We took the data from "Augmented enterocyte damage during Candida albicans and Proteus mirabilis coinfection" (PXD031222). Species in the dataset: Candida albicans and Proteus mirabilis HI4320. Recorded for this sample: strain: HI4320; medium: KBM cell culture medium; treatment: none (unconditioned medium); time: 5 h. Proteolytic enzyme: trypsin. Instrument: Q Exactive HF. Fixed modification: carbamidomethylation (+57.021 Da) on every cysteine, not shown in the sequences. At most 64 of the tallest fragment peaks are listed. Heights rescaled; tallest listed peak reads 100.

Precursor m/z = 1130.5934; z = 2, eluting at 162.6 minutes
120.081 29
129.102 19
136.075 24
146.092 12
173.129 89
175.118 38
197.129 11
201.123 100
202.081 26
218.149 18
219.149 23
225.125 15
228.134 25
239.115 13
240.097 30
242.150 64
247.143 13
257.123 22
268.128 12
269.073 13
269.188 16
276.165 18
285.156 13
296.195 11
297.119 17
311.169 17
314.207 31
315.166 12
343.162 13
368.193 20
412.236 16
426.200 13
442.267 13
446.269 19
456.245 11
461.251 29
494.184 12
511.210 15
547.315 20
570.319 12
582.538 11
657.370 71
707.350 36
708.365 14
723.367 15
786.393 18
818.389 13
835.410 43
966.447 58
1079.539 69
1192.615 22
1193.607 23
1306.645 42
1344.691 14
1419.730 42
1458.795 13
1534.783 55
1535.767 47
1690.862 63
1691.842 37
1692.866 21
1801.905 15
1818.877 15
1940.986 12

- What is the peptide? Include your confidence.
  SLLQQGVDLNIIMQCTGLTR 0.99

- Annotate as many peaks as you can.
  201.123 b2, 173.129 a2, 1079.539 y9, 242.150 internal LQ, 1690.862 y15, 966.447 y8, 1534.783 y13, 835.410 y7, 1306.645 y11, 1419.730 y12, 175.118 y1, 707.350 y6, 314.207 b3, 228.134 internal LN, 1192.615 y10, 257.123 internal QQ, 547.315 y5, 446.269 y4, 276.165 y2, 1801.905 y16-NH3, 818.389 y7-NH3, 285.156 internal QGV, 442.267 b4, 343.162 internal DLN, 570.319 b5, 296.195 b3-H2O, 456.245 internal DLNI

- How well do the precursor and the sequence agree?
  The deviation from the calculated m/z of 1130.5930 is +0.3 ppm.

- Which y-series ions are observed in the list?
  y1, y2, y4, y5, y6, y7, y8, y9, y10, y11, y12, y13 and y15.

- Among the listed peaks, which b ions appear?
  b2, b3, b4 and b5.

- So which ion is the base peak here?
  For m/z 201.123, the assignment is b2: the first 2 residues (SL), charge 1+.